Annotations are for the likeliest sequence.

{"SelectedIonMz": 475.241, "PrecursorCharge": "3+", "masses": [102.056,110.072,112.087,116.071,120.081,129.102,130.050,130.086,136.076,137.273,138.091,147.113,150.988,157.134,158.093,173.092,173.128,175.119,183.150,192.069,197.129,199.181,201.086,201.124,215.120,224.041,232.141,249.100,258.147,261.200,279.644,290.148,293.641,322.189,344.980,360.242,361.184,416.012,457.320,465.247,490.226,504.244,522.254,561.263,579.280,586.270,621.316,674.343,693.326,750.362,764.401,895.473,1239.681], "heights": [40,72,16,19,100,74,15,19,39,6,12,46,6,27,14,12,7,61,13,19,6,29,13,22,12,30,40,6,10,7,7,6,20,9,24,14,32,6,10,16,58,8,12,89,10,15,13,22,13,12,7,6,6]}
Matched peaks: 175.119 = y1, 232.141 = y2, 361.184 = y3, 490.226 = y4, 561.263 = y5, 674.343 = y6, 258.147 = b2, 522.254 = b4, 621.316 = b5, 750.362 = b6, 158.093 = y1-17, 504.244 = b4-18, 102.056 = imm(E), 112.087 = imm(R-17), 136.076 = imm(Y)
Best candidate: KEYTVELAEEGR
Probability: 0.99
Modified residues: none
Share of listed intensity explained: 39%
Backbone bonds with an ion: 9 of 11
Source protein: Mannitol-1-phosphate 5-dehydrogenase (mtlD, P42957)

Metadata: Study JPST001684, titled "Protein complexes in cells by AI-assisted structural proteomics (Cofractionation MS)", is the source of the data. Source species: Bacillus subtilis subsp. subtilis str. 168. The sample: strain: 168. Digestion was done with trypsin. Tandem mass spectra were obtained on Q Exactive.